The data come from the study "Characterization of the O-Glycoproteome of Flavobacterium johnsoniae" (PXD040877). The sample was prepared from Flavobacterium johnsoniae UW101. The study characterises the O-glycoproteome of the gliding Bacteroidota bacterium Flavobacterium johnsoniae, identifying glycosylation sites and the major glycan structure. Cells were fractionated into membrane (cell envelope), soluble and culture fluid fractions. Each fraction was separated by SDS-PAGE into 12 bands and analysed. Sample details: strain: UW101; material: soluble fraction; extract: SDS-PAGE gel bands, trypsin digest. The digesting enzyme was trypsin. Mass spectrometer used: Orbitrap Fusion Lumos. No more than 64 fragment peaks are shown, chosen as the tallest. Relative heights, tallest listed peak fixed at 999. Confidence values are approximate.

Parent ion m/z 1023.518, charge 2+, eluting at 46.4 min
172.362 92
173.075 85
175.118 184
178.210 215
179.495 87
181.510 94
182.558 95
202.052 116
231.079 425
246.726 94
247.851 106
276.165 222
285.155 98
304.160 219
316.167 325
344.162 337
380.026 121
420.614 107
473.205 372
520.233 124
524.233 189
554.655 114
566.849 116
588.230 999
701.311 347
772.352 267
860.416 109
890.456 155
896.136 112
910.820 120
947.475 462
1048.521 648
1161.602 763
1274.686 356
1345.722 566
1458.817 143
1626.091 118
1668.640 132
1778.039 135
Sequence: [+27.9949]-AMLEDIAILTGGTVISEER
Confidence: strong
Mods: formylation on the N-terminus | Share of listed intensity explained: 71% | Source protein: Chaperonin GroEL (groEL, A5FIV1) | Neutral mass: 2045.021 Da | Order not shown by the fragments: A1-M2, G12-I15, S16-E17
Interpreted peaks:
- b5, 588.230
- y11, 1161.602
- y10, 1048.521
- y13, 1345.722
- y9, 947.475
- b2, 231.079
- b4, 473.205
- y12, 1274.686
- b6, 701.311
- b3, 344.162
- a3, 316.167
- b7, 772.352
- y2, 304.160
- y1, 175.118
- y8, 890.456
- y14, 1458.817
- y4, 520.233